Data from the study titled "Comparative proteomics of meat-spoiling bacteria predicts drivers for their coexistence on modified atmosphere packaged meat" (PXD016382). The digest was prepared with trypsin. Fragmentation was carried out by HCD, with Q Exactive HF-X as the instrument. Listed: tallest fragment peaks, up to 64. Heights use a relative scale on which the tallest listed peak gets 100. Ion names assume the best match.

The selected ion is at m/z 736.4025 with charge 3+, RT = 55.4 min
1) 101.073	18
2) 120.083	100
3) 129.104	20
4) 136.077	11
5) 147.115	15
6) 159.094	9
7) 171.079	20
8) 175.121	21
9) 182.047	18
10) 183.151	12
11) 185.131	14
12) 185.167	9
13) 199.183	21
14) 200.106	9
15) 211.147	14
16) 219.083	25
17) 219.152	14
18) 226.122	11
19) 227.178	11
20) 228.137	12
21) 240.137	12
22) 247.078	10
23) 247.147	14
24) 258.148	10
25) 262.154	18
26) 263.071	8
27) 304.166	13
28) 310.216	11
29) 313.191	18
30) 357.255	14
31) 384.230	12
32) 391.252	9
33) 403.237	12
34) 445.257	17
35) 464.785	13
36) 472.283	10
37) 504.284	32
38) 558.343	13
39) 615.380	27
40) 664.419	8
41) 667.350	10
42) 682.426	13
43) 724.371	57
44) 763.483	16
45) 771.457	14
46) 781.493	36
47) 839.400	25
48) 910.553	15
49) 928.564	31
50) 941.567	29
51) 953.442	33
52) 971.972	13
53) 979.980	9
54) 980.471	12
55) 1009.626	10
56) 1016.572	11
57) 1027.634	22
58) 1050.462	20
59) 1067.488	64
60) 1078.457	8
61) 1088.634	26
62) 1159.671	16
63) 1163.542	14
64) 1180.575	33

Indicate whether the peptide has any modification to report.
None.

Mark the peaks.
175.121 is y1, 304.166 is y2, 403.237 is y3, 504.284 is y4, 667.350 is y5, 724.371 is y6, 839.400 is y7, 953.442 is y8, 1067.488 is y9, 1180.575 is y10, 258.148 is b2, 472.283 is b4, 682.426 is b6, 781.493 is b7, 391.252 is b7²⁺, 928.564 is b8, 464.785 is b8²⁺, 1027.634 is b9, 1050.462 is y9-NH3, 1163.542 is y10-NH3, 240.137 is b2-H2O, 664.419 is b6-H2O, 763.483 is b7-H2O, 910.553 is b8-H2O, 1009.626 is b9-H2O, 183.151 is internal PI-CO, 211.147 is internal PI, 219.152 is internal VF-CO, 228.137 is internal IN, 247.147 is internal VF, 310.216 is internal PIV, 120.083 is immonium F, 136.077 is immonium Y

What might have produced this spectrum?
EKLTPIVFVINNDGYTVER
Probability: 0.99
Looks chimeric with: LAQAFGLNVIGVNR/2 at m/z 736.43, with 185.131 is b2, 313.191 is b3, 384.230 is b4, 445.257 is y4, 558.343 is y5, 771.457 is y7, 941.567 is y9, 1088.634 is y10, 1159.671 is y11